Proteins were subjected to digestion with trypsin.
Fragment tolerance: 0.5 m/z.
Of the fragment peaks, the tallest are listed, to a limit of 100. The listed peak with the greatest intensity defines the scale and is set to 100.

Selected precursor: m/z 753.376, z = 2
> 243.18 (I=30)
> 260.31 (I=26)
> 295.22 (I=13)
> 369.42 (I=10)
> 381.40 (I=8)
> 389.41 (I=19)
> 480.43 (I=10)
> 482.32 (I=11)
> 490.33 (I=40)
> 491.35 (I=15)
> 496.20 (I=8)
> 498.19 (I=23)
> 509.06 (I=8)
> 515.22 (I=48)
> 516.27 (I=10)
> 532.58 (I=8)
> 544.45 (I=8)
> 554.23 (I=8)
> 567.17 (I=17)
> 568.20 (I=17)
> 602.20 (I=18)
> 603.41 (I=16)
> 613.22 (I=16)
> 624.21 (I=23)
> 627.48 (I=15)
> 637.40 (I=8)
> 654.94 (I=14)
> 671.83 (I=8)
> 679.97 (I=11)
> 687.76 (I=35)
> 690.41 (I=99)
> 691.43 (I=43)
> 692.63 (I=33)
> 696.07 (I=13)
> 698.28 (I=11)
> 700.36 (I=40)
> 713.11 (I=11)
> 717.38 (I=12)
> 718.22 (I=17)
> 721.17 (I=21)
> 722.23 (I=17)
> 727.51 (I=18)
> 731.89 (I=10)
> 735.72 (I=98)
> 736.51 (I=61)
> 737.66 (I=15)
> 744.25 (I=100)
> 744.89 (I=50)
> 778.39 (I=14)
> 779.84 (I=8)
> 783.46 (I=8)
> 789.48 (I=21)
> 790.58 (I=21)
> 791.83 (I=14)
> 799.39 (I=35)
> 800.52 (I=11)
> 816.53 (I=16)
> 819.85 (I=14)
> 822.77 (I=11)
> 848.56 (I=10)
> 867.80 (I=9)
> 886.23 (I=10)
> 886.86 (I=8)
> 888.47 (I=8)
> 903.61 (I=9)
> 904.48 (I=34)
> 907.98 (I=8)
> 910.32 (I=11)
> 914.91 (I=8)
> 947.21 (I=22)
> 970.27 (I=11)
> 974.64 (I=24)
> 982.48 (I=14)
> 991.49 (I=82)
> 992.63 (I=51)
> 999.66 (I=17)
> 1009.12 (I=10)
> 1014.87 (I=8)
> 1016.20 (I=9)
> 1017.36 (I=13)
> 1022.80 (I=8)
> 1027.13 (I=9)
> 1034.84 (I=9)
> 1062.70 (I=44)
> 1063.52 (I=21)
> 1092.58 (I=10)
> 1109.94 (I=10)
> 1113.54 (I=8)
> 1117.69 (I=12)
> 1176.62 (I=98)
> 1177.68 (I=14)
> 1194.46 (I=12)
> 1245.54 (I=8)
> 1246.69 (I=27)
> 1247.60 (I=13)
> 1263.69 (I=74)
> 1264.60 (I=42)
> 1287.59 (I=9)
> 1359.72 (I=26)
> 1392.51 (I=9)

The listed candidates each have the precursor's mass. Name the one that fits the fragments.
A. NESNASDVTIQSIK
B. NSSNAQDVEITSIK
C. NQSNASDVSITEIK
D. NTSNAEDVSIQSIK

Which one? C, NQSNASDVSITEIK. Matched b and y ions by option: 9 for A, 10 for B, 23 for C and 6 for D.

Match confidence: 0.99
Peak identities: b2 = 243.18, y2 = 260.31, y3 = 389.41, y4 = 490.33, y4 iso1 = 491.35, y9(2+) = 496.20, b5-17 = 498.19, b5 = 515.22, b5 iso1 = 516.27, b6 = 602.20, y5 = 603.41, y6 = 690.41, y6 iso1 = 691.43, b7 = 717.38, p-18(2+) = 744.25, y7 = 789.48, b8-17 = 799.39, b8-17 iso1 = 800.52, b8 = 816.53, y8 = 904.48, y9 = 991.49, y9 iso1 = 992.63, y10 = 1062.70, y10 iso1 = 1063.52, b11 = 1117.69, y11 = 1176.62, y11 iso1 = 1177.68, b12 or y12-17 = 1246.69, y12 = 1263.69, y12 iso1 = 1264.60, b13 = 1359.72